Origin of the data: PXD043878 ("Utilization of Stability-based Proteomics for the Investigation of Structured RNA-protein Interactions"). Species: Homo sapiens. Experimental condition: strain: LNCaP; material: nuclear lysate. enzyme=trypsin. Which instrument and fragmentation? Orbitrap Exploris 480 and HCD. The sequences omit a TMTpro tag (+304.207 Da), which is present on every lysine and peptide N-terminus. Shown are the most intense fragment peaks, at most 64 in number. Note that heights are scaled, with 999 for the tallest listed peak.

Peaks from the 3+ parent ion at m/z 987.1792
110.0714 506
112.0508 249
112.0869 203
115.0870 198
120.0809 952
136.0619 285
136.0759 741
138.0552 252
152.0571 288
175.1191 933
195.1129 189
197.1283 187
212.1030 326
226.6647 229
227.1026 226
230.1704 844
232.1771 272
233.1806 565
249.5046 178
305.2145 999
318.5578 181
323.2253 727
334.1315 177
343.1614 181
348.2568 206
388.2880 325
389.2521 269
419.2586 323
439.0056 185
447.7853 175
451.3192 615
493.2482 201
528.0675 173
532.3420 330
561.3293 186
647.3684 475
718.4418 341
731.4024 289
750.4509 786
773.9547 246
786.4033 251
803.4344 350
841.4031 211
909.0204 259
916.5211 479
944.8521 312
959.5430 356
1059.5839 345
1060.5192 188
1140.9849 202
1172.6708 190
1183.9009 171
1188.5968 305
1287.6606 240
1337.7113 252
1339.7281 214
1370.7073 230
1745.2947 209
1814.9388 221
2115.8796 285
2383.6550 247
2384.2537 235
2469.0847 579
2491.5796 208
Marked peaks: 175.1191 [y(1)]; 389.2521 [y(3)]; 731.4024 [y(7)]; 1060.5192 [y(10)]; 1188.5968 [y(11)]; 1287.6606 [y(12)]; 419.2586 [b(1)]; 532.3420 [b(2)]; 647.3684 [b(3)]; 112.0869 [Imm-R-NH3]; 305.2145 [whole tag]
Suggested sequence: NLDVM[+15.9949]KEAM[+15.9949]VQAEEAAAEITR
Confidence: strong, 90%
Share of listed intensity explained: 21%
Protein match: Nucleolar protein 56 (NOP56, O00567)
Location: 417-437
Organism: Homo sapiens
Precursor neutral mass: 2958.516 Da